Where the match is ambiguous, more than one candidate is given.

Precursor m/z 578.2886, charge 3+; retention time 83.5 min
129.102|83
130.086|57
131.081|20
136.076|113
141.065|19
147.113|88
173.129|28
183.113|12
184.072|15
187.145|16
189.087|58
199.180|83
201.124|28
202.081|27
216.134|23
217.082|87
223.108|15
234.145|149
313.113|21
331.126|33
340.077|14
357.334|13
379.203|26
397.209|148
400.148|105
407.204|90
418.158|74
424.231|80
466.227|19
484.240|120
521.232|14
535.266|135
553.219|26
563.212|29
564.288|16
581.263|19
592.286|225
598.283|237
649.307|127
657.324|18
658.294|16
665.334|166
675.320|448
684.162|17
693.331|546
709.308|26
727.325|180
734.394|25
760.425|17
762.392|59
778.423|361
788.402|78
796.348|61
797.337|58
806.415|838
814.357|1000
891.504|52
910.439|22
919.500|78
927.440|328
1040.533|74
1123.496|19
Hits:
1. RSYQGTLISENSYSK 99%
Calculated mass: 1731.8428 Da | Mass error: +0.7 ppm | Share of listed intensity explained: 88% | Bond coverage: 12 of 14 | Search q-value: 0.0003 | Residues the ladder does not order: R1-Y3
Labelled peaks: 129.102 (y1-18) | 130.086 (y1-17) | 136.076 (immonium Y) | 147.113 (y1) | 173.129 (int. IS-28) | 183.113 (int. IS-18) | 184.072 (int. NS-18) | 189.087 (int. SE-28) | 201.124 (int. IS) | 202.081 (int. NS) | 216.134 (y2-18) | 217.082 (int. SE) | 234.145 (y2) | 313.113 (int. SEN-18) | 331.126 (int. SEN) | 397.209 (y3) | 407.204 (b3) | 418.158 (int. SENS) | 466.227 (y4-18) | 484.240 (y4) | 535.266 (b4) | 564.288 (a5) | 592.286 (b5) | 598.283 (y5) | 665.334 (a6) | 675.320 (b6-18) | 693.331 (b6) | 727.325 (y6) | 778.423 (a7) | 788.402 (b7-18) | 796.348 (y7-18) | 797.337 (y7-17) | 806.415 (b7) | 814.357 (y7) | 891.504 (a8) | 919.500 (b8) | 927.440 (y8) | 1040.533 (y9)

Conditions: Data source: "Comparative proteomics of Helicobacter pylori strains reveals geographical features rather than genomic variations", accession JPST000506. Sample conditions: organism: Helicobacter pylori. Digested with trypsin.